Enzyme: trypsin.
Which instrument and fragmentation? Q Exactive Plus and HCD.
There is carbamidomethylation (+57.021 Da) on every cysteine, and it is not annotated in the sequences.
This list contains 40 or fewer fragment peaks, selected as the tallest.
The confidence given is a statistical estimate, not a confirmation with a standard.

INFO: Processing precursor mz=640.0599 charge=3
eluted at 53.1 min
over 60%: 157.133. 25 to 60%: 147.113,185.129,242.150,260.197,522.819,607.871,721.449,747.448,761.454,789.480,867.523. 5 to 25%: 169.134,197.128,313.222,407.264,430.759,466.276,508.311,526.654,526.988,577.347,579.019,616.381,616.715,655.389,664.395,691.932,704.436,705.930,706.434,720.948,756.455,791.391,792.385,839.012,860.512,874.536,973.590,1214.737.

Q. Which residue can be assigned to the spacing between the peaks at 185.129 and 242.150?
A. Between the peaks lies a gap of 57.021, matching glycine (G), for which the residue mass is 57.021.

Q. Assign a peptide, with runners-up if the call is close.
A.
1. ALGVHTRPVLLGPVTFLK (0.99)

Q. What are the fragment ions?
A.
147.113 y1
157.133 a2
169.134 int PV-CO
185.129 b2
197.128 int PV
242.150 b3
260.197 y2
407.264 y3
466.276 b9(2+)
508.311 y4
522.819 b10(2+)
607.871 b12(2+)
616.381 y17(3+)
616.715 y17(3+)+i
704.436 y6
705.930 b14(2+)
706.434 b14(2+)+i
720.948 y13(2+)
747.448 b15-H2O(2+)
756.455 b15(2+)
761.454 y7
789.480 y14(2+)
839.012 y15(2+)
867.523 y16(2+)
874.536 y8
1214.737 b12